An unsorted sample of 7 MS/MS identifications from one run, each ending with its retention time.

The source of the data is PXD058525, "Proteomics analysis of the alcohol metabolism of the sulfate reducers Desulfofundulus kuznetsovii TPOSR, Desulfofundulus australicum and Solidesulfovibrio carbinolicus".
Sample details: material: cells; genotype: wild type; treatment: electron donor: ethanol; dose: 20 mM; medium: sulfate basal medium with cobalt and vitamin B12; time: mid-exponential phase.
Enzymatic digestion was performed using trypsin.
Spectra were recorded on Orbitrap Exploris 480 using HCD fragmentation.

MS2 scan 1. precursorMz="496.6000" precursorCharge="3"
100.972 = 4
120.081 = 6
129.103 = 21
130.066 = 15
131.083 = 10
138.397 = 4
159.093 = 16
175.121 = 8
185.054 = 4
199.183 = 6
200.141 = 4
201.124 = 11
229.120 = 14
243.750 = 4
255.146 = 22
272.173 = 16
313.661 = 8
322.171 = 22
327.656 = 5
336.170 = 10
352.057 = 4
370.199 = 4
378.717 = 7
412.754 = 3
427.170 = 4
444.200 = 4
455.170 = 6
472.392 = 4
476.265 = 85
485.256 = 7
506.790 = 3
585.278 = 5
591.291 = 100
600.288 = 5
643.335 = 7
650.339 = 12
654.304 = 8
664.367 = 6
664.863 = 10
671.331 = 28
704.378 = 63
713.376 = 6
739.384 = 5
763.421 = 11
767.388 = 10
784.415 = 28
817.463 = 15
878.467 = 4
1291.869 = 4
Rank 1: AKGGNGWLLDGFPR (secure)
Identified fragments:
y1: 175.121
y2: 272.173
y4: 476.265
y5: 591.291
y6: 704.378
y7: 817.463
b2: 200.141
b6: 485.256
b7: 671.331
b7++: 336.170
b8: 784.415
y2-NH3: 255.146
b7-NH3: 654.304
b7-NH3++: 327.656
b8-NH3: 767.388
a7: 643.335
internal-LD-CO: 201.124
internal-LD: 229.120
immonium F: 120.081
immonium W: 159.093
Elution time: 30.7 minutes

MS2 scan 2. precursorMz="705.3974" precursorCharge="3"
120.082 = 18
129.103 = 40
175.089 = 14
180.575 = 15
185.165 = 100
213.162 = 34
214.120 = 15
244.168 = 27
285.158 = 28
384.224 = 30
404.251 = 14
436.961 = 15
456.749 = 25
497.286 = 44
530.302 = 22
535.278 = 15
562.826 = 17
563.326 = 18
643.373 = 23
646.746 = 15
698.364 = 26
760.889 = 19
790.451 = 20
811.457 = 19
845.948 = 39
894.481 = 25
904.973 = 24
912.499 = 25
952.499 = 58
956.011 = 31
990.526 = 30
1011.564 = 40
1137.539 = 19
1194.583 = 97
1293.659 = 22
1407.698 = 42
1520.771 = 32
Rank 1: RLNDQAITVLEAFLASQPK (secure)
Identified fragments:
y2: 244.168
y5: 530.302
y6: 643.373
y7: 790.451
y9: 990.526
b6: 698.364
b7: 811.457
b8: 912.499
b8++: 456.749
b9: 1011.564
b10++: 562.826
y1-H2O: 129.103
b8-H2O: 894.481
b9-H2O++: 497.286
immonium F: 120.082
b10++ iso1: 563.326
Elution time: 45.5 minutes

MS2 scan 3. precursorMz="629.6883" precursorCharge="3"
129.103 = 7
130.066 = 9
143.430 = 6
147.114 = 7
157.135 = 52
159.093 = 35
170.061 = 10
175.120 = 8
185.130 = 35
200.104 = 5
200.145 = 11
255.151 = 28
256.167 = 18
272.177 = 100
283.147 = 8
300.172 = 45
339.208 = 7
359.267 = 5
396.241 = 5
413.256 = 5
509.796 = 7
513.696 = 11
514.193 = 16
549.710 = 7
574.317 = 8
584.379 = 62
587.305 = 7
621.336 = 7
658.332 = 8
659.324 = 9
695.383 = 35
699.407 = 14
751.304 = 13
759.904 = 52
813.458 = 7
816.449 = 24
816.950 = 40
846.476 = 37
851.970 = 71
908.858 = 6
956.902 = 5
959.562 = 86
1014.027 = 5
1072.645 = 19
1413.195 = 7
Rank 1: ALALEELEAARVEFLGR (secure)
Identified fragments:
y1: 175.120
y5: 621.336
y9++: 509.796
y10++: 574.317
y12++: 695.383
y13++: 759.904
y14++: 816.449
y15++: 851.970
b2: 185.130
b3: 256.167
a2: 157.135
y14++ iso1: 816.950
Looks chimeric with: WLLFDPQLVK/2 at m/z 629.87, with y1 147.114, b2 300.172, y3 359.267, b3 413.256, y5 584.379, y6 699.407, y7 846.476, y8 959.562, y9 1072.645
Elution time: 42.9 minutes

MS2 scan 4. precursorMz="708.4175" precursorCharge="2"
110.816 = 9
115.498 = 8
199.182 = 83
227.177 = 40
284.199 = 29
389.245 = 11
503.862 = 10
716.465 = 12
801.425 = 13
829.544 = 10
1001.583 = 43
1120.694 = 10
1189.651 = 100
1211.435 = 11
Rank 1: ILGMGDILTLIEK (secure)
Identified fragments:
y3: 389.245
y6: 716.465
y7: 829.544
y9: 1001.583
y11: 1189.651
b2: 227.177
b3: 284.199
a2: 199.182
Elution time: 49.6 minutes

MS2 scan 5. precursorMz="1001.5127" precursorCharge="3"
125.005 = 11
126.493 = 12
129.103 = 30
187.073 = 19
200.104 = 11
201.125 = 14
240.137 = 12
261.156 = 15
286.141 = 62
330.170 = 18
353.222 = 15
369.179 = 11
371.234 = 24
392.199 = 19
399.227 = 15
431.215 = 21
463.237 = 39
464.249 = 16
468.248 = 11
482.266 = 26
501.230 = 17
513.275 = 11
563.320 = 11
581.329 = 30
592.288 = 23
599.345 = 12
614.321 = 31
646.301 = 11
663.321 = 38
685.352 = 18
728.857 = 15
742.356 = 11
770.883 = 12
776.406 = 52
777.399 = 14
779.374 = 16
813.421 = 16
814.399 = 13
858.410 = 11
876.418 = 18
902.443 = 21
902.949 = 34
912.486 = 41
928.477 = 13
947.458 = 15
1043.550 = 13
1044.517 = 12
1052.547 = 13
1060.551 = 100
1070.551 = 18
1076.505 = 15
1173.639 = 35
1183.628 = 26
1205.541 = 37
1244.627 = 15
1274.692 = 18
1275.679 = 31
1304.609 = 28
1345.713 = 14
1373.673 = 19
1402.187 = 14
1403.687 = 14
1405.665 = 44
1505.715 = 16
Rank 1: DQKEIAQVGTISANSDATIGNIIAEAMNK (secure)
Identified fragments:
y2: 261.156
y3: 392.199
y4: 463.237
y5: 592.288
y6: 663.321
y7: 776.406
y10: 1060.551
y11: 1173.639
y12: 1274.692
y13: 1345.713
b4: 501.230
b5: 614.321
b6: 685.352
b7: 813.421
b8: 912.486
b10: 1070.551
b11: 1183.628
y1-H2O: 129.103
y6-NH3: 646.301
y17-NH3++: 858.410
b10-H2O: 1052.547
internal-KEI-H2O: 353.222
internal-KEI: 371.234
Elution time: 44.0 minutes

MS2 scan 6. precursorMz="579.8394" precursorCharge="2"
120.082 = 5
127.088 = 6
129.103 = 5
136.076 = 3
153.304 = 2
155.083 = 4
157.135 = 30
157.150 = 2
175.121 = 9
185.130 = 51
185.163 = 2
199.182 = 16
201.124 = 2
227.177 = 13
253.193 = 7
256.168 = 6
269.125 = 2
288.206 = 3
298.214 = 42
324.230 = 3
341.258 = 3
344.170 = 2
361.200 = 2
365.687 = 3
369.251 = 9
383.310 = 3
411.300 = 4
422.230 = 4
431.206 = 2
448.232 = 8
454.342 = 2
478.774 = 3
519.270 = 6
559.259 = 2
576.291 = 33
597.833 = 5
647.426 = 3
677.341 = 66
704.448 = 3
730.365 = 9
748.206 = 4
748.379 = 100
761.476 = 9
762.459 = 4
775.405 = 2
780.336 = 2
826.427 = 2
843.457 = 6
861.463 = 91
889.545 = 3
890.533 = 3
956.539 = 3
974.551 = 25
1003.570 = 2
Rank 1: ALILATGASWR (secure)
Identified fragments:
y1: 175.121
y2: 361.200
y3: 448.232
y4: 519.270
y5: 576.291
y6: 677.341
y7: 748.379
y8: 861.463
y9: 974.551
b2: 185.130
b3: 298.214
b4: 411.300
y2-NH3: 344.170
y3-NH3: 431.206
y7-H2O: 730.365
y7-H2O++: 365.687
y8-H2O: 843.457
y8-H2O++: 422.230
y9-H2O: 956.539
y9-H2O++: 478.774
a2: 157.135
internal-LI-CO: 199.182
internal-LI: 227.177
Elution time: 29.1 minutes

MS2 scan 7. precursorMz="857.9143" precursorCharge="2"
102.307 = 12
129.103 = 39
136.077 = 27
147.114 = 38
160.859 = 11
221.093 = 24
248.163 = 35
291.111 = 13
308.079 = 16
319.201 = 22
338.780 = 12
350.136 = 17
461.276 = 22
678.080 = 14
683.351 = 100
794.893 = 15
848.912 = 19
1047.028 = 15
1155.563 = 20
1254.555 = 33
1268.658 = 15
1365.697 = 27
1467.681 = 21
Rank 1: YGEPIYERMDAAATK (secure)
Identified fragments:
y1: 147.114
y2: 248.163
y3: 319.201
y5: 461.276
y10: 1155.563
y12: 1365.697
y12++: 683.351
b2: 221.093
b3: 350.136
b10: 1254.555
b13: 1467.681
y1-H2O: 129.103
parent-H2O++: 848.912
immonium Y: 136.077
Elution time: 22.7 minutes